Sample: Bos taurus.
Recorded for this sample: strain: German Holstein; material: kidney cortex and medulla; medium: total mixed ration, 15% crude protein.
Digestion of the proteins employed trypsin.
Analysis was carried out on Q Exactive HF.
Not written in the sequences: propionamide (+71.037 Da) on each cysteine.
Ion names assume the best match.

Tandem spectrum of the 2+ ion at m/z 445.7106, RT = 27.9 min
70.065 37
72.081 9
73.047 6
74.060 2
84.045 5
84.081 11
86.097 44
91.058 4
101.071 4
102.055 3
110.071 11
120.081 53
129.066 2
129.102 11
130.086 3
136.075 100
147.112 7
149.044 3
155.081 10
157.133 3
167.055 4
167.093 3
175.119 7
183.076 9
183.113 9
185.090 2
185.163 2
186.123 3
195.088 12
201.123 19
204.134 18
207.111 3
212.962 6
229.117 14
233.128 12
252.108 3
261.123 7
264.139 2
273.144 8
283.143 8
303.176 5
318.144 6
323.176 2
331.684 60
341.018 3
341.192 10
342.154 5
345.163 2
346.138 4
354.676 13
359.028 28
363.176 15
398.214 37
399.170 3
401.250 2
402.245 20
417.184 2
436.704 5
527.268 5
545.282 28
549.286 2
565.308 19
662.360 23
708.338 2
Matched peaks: 84.045 is a1, 84.081 is imm K-NH3, 101.071 is imm Q, 110.071 is imm H, 120.081 is imm F, 129.102 is y1-H2O, 130.086 is y1-NH3, 136.075 is imm Y, 147.112 is y1, 155.081 is a2, 167.093 is internal-GH-CO, 183.076 is b2, 186.123 is y2-H2O, 195.088 is internal-GH, 204.134 is y2, 252.108 is internal-GHG, 273.144 is y5++, 318.144 is a3, 341.192 is y3, 342.154 is internal-FGH, 346.138 is b3, 354.676 is y6++, 398.214 is y4, 436.704 is parent-H2O++, 545.282 is y5, 708.338 is y6
Matches:
1) [Gln->pyro-Glu]-QAYFGHGK (almost certain)
Calculated mass: 889.4083 Da | Mass error: -1.8 ppm | Share of listed intensity explained: 49% | Order taken from the database: Q1-A2